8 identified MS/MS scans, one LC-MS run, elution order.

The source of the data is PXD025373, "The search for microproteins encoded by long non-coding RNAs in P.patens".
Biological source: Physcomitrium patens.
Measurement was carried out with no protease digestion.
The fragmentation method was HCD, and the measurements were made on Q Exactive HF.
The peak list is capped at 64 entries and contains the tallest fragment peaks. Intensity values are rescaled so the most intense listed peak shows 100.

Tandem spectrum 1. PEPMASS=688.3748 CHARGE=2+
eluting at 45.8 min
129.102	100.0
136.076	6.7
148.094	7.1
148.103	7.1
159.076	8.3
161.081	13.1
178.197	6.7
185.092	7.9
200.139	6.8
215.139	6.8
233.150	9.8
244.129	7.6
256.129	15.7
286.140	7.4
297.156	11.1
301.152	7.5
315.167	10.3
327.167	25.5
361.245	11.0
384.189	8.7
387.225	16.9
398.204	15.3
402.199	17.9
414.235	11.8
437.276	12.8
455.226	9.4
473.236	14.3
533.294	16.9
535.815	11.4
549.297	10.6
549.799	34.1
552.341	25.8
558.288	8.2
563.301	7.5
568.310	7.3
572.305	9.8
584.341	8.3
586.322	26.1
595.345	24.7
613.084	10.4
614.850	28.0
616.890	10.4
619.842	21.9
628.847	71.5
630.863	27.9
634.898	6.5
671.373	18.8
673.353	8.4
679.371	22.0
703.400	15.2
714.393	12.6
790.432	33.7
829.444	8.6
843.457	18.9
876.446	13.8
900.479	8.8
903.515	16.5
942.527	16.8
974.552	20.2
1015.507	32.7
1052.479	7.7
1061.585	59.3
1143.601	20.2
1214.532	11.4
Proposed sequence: DAKSALSGLGDKLT
Est. probability: 0.99
Explained intensity: 56%
Peaks accounted for: a2+ 159.076, int(AK) 200.139, y2-H2O+ 215.139, y2+ 233.150, int(DK) 244.129, int(LGD) 286.140, b3-H2O+ 297.156, int(GDK) 301.152, b3+ 315.167, y3+ 361.245, b4-H2O+ 384.189, b4+ 402.199, int(LGDK) 414.235, b5-H2O+ 455.226, b5+ 473.236, y5+ 533.294, b12-H2O++ 563.301, b6-H2O+ 568.310, b12++ 572.305, b6+ 586.322, y12++ 595.345, b13-H2O++ 619.842, b13++ 628.847, y13++ 630.863, b7+ 673.353, prec-H2O++ 679.371, y7+ 703.400, y8+ 790.432, b9+ 843.457, b10+ 900.479, y9+ 903.515, y10+ 974.552, b11+ 1015.507, y11+ 1061.585, b12+ 1143.601

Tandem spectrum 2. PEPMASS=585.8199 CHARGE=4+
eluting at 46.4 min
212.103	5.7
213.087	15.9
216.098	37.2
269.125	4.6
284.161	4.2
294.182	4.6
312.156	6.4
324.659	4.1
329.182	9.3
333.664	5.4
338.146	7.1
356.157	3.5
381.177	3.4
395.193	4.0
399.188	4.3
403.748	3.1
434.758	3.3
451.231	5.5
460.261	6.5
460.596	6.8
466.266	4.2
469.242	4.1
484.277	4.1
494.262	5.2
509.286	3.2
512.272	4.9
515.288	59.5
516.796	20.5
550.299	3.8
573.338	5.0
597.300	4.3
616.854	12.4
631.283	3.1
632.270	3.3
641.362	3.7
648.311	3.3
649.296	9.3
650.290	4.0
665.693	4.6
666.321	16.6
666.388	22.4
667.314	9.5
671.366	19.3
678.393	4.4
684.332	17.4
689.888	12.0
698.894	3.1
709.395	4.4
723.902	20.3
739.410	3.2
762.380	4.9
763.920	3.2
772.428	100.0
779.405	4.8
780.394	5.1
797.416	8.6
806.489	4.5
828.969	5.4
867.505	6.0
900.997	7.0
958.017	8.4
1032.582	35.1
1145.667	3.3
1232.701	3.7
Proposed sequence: TNLPNGSLPDVSLPEKKAGQKF
Est. probability: 0.99
Explained intensity: 78%
Peaks accounted for: int(PN) 212.103, int(PD) 213.087, b2+ 216.098, int(PNG) 269.125, y2+ 294.182, b3-NH3+ 312.156, b3+ 329.182, int(PNGS) 356.157, int(PDVS) 399.188, y7++ 403.748, int(PNGSL) 469.242, int(PDVSL) 512.272, y14+++ 515.288, y9++ 516.796, y5+ 550.299, y10++ 573.338, b6+ 597.300, y11++ 616.854, b7-H2O+ 666.321, y12++ 666.388, y19+++ 671.366, y6+ 678.393, b7+ 684.332, y13++ 723.902, y14-NH3++ 763.920, y14++ 772.428, b8-H2O+ 779.405, b8-NH3+ 780.394, b8+ 797.416, y7+ 806.489, y15++ 828.969, y17++ 900.997, y18++ 958.017, y9+ 1032.582, y10+ 1145.667, y11+ 1232.701

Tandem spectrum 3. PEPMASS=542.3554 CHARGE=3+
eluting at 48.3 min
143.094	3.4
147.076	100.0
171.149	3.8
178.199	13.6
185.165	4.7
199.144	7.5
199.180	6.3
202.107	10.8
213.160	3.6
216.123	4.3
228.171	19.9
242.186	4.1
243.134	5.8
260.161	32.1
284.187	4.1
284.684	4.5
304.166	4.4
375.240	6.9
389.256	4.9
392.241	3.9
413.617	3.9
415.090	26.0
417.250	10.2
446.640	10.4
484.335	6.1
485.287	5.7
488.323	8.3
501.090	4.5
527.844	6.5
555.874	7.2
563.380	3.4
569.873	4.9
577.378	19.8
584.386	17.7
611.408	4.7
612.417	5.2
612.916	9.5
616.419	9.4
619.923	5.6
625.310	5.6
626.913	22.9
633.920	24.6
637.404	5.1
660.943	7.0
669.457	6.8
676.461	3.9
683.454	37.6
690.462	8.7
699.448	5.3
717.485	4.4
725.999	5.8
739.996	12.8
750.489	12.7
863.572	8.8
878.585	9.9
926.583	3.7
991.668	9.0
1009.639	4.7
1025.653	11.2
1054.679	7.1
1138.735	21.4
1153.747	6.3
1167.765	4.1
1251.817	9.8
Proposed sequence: VKFLKPNKVVVLLQ
Est. probability: 0.99
Explained intensity: 50%
Peaks accounted for: y1+ 147.076, int(VV-CO) 171.149, int(VL-CO) 185.165, int(VV) 199.144, int(VL) 213.160, b2+ 228.171, int(LK) 242.186, y2-NH3+ 243.134, y2+ 260.161, b3+ 375.240, int(KFL) 389.256, b4+ 488.323, b9++ 527.844, b10++ 577.378, b5+ 616.419, b11++ 626.913, int(PNKVVV) 637.404, b12++ 683.454, y12++ 699.448, b13++ 739.996, y9+ 1009.639, b9+ 1054.679, b10+ 1153.747

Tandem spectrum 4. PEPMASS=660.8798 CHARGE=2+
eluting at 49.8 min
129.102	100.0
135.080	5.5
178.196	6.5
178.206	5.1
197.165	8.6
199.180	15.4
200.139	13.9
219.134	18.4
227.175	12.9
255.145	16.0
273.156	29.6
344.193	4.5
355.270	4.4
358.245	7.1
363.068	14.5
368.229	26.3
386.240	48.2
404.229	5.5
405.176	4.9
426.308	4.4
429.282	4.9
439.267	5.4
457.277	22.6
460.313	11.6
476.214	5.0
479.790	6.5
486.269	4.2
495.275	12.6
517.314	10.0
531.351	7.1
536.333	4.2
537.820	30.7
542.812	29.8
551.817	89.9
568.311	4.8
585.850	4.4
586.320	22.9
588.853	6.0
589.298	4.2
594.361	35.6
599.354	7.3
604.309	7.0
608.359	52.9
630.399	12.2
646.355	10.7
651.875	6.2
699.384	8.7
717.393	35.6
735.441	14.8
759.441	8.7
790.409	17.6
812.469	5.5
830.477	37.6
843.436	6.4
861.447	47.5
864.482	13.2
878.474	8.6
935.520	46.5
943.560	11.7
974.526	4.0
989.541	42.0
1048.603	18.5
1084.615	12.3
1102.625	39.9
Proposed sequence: GSKIAEGFAKIIS
Est. probability: 0.99
Explained intensity: 63%
Peaks accounted for: int(II-CO) 199.180, int(AK) 200.139, y2+ 219.134, int(II) 227.175, b3-H2O+ 255.145, b3+ 273.156, int(KII) 355.270, a4+ 358.245, b4+ 386.240, int(GFAK) 404.229, int(AEGF) 405.176, int(AKII) 426.308, a5+ 429.282, b5-H2O+ 439.267, b5+ 457.277, y4+ 460.313, b10-H2O++ 486.269, b10++ 495.275, y5+ 531.351, b11-H2O++ 542.812, b11++ 551.817, b6-H2O+ 568.311, b6+ 586.320, y11++ 588.853, b12-H2O++ 599.354, b12++ 608.359, prec-H2O++ 651.875, y7+ 735.441, b8+ 790.409, b9-H2O+ 843.436, b9+ 861.447, y8+ 864.482, y9+ 935.520, b10+ 989.541, y10+ 1048.603, b11-H2O+ 1084.615, b11+ 1102.625

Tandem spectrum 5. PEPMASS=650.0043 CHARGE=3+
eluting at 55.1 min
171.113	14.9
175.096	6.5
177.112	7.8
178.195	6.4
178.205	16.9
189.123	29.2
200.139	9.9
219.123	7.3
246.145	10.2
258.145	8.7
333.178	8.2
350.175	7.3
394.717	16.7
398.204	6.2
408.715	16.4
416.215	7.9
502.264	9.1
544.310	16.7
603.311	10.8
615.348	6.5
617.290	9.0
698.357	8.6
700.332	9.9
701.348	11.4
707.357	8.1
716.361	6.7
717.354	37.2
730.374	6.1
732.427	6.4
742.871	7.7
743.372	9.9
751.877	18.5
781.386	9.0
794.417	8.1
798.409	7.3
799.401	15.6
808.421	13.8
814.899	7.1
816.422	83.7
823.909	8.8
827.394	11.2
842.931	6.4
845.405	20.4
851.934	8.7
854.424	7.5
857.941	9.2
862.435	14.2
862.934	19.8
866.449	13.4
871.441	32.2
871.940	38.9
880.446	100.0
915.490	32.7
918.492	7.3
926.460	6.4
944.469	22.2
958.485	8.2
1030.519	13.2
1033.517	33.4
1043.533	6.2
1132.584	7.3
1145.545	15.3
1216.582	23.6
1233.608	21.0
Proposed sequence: AKSNTTNVVDDAKSALSGLG
Est. probability: 0.99
Explained intensity: 68%
Peaks accounted for: y2-H2O+ 171.113, y2+ 189.123, b2+ 200.139, y3+ 246.145, int(LSG) 258.145, y4+ 333.178, b7-H2O++ 350.175, b8++ 408.715, int(TTNV) 416.215, b5+ 502.264, b6+ 603.311, b7-NH3+ 700.332, b14-H2O++ 707.357, b14++ 716.361, b7+ 717.354, y8+ 732.427, b15-H2O++ 742.871, b15-H2O++ isotope 743.372, b15++ 751.877, b8-H2O+ 798.409, b8-NH3+ 799.401, b16++ 808.421, b8+ 816.422, b17-H2O++ 842.931, b17++ 851.934, b18-H2O++ 871.441, b18-NH3++ 871.940, b18++ 880.446, b9+ 915.490, y10+ 918.492, b10+ 1030.519, y11+ 1033.517, y12+ 1132.584, b11+ 1145.545, b12+ 1216.582

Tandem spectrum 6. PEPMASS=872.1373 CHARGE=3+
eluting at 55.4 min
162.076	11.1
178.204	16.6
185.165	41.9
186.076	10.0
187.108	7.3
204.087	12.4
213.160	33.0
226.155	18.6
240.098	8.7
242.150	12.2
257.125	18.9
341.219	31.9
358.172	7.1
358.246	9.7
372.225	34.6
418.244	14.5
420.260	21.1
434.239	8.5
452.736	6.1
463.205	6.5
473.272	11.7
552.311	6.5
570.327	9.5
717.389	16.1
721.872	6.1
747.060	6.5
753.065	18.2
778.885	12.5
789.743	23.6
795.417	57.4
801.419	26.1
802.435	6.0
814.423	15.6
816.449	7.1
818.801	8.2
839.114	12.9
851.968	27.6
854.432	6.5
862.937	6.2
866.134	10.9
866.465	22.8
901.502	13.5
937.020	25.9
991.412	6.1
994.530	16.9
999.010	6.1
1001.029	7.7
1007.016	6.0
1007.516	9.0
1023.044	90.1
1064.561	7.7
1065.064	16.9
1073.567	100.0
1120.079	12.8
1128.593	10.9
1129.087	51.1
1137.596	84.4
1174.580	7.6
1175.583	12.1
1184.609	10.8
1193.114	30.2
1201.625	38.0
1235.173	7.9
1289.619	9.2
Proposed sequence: VLQQTGDAVANVFNRAKETVTPKQ
Est. probability: 0.99
Explained intensity: 67%
Peaks accounted for: a2+ 185.165, b2+ 213.160, int(PK) 226.155, int(LQ) 242.150, int(QQ) 257.125, b3+ 341.219, int(QQT) 358.172, y3+ 372.225, y4+ 473.272, b5-H2O+ 552.311, b5+ 570.327, y22+++ 801.419, y7+ 802.435, y14++ 816.449, y23+++ 839.114, y15++ 851.968, prec-H2O+++ 866.134, prec-NH3+++ 866.465, y16++ 901.502, y17++ 937.020, y18++ 994.530, y19++ 1023.044, y20-H2O++ 1064.561, y20-NH3++ 1065.064, y20++ 1073.567, y21-H2O++ 1128.593, y21-NH3++ 1129.087, y21++ 1137.596, y22-NH3++ 1193.114, y22++ 1201.625

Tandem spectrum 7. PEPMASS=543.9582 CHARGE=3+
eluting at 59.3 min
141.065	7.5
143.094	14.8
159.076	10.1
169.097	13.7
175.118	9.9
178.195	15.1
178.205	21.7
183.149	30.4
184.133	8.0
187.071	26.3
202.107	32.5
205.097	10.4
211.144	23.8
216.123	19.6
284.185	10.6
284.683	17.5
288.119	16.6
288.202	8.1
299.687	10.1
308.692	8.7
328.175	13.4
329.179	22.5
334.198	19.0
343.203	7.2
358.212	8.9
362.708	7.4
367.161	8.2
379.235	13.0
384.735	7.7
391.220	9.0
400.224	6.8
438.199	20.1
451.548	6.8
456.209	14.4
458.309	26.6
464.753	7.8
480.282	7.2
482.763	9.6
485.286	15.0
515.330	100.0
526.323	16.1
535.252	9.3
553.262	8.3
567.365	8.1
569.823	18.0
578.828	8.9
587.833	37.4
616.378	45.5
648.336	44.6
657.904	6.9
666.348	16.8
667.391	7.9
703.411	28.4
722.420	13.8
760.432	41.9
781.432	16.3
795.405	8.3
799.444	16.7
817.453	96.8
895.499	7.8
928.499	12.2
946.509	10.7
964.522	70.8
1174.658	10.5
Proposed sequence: ADTPAPIFGGSTGGLLR
Est. probability: 0.99
Explained intensity: 69%
Peaks accounted for: a2+ 159.076, int(PA) 169.097, y1+ 175.118, int(PI-CO) 183.149, b2+ 187.071, int(FG) 205.097, int(PI) 211.144, b3+ 288.119, y2+ 288.202, y6-H2O++ 299.687, y6++ 308.692, y7-H2O++ 343.203, int(PIF) 358.212, b4-H2O+ 367.161, int(PAPI) 379.235, y9-H2O++ 400.224, b5-H2O+ 438.199, b5+ 456.209, y4+ 458.309, y10++ 482.763, y5+ 515.330, b6-H2O+ 535.252, b6+ 553.262, y12-H2O++ 578.828, y12++ 587.833, y6+ 616.378, b7-H2O+ 648.336, b7+ 666.348, y7+ 703.411, y8+ 760.432, b8-H2O+ 795.405, y9-H2O+ 799.444, y9+ 817.453, y10-H2O+ 946.509, y10+ 964.522, y12+ 1174.658

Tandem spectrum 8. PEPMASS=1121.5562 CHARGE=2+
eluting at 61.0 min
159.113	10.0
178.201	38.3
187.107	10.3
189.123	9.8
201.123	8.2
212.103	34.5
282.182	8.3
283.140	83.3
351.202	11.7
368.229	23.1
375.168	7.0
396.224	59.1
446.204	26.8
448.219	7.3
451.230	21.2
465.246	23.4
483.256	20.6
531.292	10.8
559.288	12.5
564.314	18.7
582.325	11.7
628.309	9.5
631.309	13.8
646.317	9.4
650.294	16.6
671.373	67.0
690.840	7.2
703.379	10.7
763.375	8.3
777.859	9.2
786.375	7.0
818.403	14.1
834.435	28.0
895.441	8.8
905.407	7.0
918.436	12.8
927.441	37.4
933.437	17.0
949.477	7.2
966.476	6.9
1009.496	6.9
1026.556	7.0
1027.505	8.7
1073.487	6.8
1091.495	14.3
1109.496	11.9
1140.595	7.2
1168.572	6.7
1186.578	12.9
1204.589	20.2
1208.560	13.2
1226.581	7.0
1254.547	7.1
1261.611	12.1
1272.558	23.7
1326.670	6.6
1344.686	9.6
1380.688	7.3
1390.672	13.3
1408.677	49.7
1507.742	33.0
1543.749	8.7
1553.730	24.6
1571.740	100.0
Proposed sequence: VTVKM[Oxidation]GADDGTLGFYPNAISVA
Est. probability: 0.99
Explained intensity: 71%
Peaks accounted for: int(SV-CO) 159.113, int(SV) 187.107, y2+ 189.123, b2+ 201.123, int(PN) 212.103, b3-H2O+ 282.182, int(PNA) 283.140, int(YPN) 375.168, int(PNAI) 396.224, int(YPNA) 446.204, int(PNAIS) 483.256, int(PNAISV) 582.325, b13++ 631.309, y7+ 671.373, b7+ 703.379, b15-NH3++ 777.859, b15++ 786.375, b8+ 818.403, y8+ 834.435, b18-H2O++ 918.436, b18++ 927.441, b9+ 933.437, b20++ 1027.505, b11-H2O+ 1073.487, b11+ 1091.495, b12-CH4SO+ 1140.595, b12-H2O+ 1186.578, b12+ 1204.589, b13+ 1261.611, b14-CH4SO+ 1344.686, a14+ 1380.688, b14-H2O+ 1390.672, b14+ 1408.677, b15-CH4SO+ 1507.742, a15+ 1543.749, b15-H2O+ 1553.730, b15+ 1571.740